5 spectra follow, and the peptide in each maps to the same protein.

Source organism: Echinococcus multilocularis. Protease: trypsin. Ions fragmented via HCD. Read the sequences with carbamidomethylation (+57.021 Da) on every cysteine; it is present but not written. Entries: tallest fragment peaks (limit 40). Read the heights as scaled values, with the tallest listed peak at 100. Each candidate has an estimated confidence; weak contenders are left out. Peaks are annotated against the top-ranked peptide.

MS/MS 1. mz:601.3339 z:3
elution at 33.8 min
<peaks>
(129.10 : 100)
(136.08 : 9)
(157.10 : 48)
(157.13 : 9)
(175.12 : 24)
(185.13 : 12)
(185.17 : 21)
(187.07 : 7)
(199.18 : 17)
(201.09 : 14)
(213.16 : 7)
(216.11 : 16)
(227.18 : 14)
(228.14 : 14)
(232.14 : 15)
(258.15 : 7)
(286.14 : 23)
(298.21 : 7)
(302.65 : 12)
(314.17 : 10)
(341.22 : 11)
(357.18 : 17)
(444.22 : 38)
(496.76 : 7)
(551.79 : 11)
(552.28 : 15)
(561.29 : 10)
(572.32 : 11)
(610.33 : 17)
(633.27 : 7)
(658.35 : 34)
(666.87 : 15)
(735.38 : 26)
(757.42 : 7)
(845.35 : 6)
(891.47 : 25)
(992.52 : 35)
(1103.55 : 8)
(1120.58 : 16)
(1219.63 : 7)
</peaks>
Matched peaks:
175.12: y(1)
444.22: y(4)
572.32: y(5)
735.38: y(6)
891.47: y(8)
992.52: y(9)
496.76: y(9)^2
1120.58: y(10)
1219.63: y(11)
610.33: y(11)^2
666.87: y(12)^2
157.10: b(2)
286.14: b(3)
357.18: b(4)
1103.55: y(10)-17
551.79: y(10)-18^2
552.28: y(10)-17^2
658.35: y(12)-17^2
129.10: a(2)
258.15: a(3)
157.13: AI-28 internal
185.13: AI internal
185.17: LV-28 internal
199.18: IL-28 internal
201.09: EA internal
213.16: LV internal
227.18: IL internal
228.14: VQ internal
298.21: AIL internal
314.17: EAI internal
136.08: Y immonium
Top hit: GVEAILVQTGVYKPGDR
Match probability: 0.99
Competing matches: nothing close

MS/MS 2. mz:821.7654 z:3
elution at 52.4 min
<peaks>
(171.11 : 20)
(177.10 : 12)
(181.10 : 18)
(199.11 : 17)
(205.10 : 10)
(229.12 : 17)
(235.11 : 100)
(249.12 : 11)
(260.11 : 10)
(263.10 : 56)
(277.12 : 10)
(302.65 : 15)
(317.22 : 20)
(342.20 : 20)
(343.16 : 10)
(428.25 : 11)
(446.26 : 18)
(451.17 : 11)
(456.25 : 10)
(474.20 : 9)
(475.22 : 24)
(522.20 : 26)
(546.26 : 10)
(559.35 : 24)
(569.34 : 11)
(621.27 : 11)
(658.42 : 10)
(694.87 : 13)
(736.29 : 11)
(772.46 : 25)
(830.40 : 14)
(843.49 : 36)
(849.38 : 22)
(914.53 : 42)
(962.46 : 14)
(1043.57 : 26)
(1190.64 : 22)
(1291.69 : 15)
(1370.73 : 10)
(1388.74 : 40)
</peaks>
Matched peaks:
317.22: y(3)
446.26: y(4)
559.35: y(5)
658.42: y(6)
772.46: y(7)
843.49: y(8)
914.53: y(9)
1043.57: y(10)
1190.64: y(11)
1291.69: y(12)
1388.74: y(13)
694.87: y(13)^2
263.10: b(2)
451.17: b(4)
522.20: b(5)
621.27: b(6)
736.29: b(7)
849.38: b(8)
962.46: b(9)
428.25: y(4)-18
1370.73: y(13)-18
235.11: a(2)
171.11: AV internal
181.10: PT-18 internal
199.11: PT internal
229.12: DL internal
249.12: TF internal
260.11: MGA internal
277.12: FE internal
342.20: DLI internal
343.16: GAVD internal
456.25: NVLE internal
475.22: PTFE internal
546.26: PTFEA internal
Top hit: DFMGAVDLILPTFEAANVLEGIK
Match probability: 0.99
Competing matches: nothing close

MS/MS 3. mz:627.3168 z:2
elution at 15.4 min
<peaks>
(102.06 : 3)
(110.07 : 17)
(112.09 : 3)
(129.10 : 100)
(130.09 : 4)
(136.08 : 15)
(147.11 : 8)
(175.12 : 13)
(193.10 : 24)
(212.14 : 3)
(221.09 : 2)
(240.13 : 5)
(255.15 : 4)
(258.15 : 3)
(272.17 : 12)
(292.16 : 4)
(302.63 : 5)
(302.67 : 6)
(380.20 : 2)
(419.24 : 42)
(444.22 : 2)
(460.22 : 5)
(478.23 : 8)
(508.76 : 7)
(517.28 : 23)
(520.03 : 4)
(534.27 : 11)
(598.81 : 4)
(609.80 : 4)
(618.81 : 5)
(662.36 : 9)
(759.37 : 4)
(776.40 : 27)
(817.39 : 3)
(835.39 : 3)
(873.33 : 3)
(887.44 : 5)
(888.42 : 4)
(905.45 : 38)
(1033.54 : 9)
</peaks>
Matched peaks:
175.12: y(1)
272.17: y(2)
419.24: y(3)
534.27: y(4)
662.36: y(5)
776.40: y(6)
905.45: y(7)
1033.54: y(8)
517.28: y(8)^2
598.81: y(9)^2
221.09: b(2)
478.23: b(4)
835.39: b(7)
255.15: y(2)-17
759.37: y(6)-17
380.20: y(6)-17^2
887.44: y(7)-18
888.42: y(7)-17
444.22: y(7)-18^2
508.76: y(8)-17^2
460.22: b(4)-18
817.39: b(7)-18
193.10: a(2)
618.81: prec-17^2
240.13: KE-18 internal
258.15: KE internal
292.16: YK internal
102.06: E immonium
112.09: R-17 immonium
136.08: Y immonium
Top hit: GYKENKDFPR
Match probability: 0.99
Competing matches: nothing close

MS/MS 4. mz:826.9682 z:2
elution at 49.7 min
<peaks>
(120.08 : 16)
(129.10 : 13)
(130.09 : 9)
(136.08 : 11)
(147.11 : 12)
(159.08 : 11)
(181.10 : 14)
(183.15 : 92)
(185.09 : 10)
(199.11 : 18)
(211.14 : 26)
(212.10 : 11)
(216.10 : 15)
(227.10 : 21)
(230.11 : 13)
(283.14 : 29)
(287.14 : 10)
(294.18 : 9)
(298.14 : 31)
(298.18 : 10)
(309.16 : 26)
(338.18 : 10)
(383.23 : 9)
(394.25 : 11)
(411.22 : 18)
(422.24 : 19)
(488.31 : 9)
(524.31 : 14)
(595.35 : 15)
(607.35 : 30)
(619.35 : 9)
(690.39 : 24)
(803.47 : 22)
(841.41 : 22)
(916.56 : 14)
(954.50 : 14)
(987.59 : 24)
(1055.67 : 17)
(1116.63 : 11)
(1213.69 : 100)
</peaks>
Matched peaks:
147.11: y(1)
488.31: y(4)
619.35: y(5)
690.39: y(6)
803.47: y(7)
916.56: y(8)
987.59: y(9)
1116.63: y(10)
1213.69: y(11)
607.35: y(11)^2
230.11: b(3)
129.10: y(1)-18
130.09: y(1)-17
212.10: b(3)-18
309.16: b(4)-18
422.24: b(5)-18
181.10: TP-18 internal
183.15: PI-28 internal
199.11: TP internal
211.14: PI internal
227.10: PE internal
298.14: PEA internal
383.23: ATPI internal
411.22: IPEA internal
524.31: PEALL internal
595.35: PEALLA internal
Top hit: GATPIPEALLAMDLLK
Match probability: 0.99
Competing matches: nothing close

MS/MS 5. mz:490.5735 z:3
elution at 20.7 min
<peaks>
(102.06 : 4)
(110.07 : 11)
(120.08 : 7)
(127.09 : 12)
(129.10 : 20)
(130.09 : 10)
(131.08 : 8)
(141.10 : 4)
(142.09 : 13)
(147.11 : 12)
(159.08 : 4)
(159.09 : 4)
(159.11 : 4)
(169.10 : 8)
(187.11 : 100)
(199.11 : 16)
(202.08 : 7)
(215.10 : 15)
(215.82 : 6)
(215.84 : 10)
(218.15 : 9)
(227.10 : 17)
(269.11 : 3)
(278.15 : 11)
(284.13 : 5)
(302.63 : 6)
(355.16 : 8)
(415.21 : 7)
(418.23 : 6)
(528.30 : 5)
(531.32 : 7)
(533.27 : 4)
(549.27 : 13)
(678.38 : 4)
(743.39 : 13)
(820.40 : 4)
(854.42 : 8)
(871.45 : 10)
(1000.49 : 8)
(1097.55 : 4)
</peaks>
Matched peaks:
147.11: y(1)
278.15: y(2)
415.21: y(3)
528.30: y(4)
743.39: y(6)
871.45: y(7)
1000.49: y(8)
1097.55: y(9)
549.27: y(9)^2
215.10: b(2)
129.10: y(1)-18
130.09: y(1)-17
854.42: y(7)-17
284.13: b(3)-18
355.16: b(4)-18
187.11: a(2)
131.08: SA-28 internal
141.10: AP-28 internal
159.08: SA internal
169.10: AP internal
199.11: PE-28 internal
227.10: PE internal
269.11: HM internal
102.06: E immonium
110.07: H immonium
Top hit: DVSAPEQSQLHMK
Match probability: 0.99
Competing matches: nothing close

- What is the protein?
  Cat eye syndrome critical region protein 5 (EmuJ_000771600, A0A068YD55).

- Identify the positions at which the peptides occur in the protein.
  GATPIPEALLAMDLLK (62-77), GYKENKDFPR (182-191), DVSAPEQSQLHMK (343-355), GVEAILVQTGVYKPGDR (377-393), DFMGAVDLILPTFEAANVLEGIK (406-428).

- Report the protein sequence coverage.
  They cover 79 of 441 residues (18%).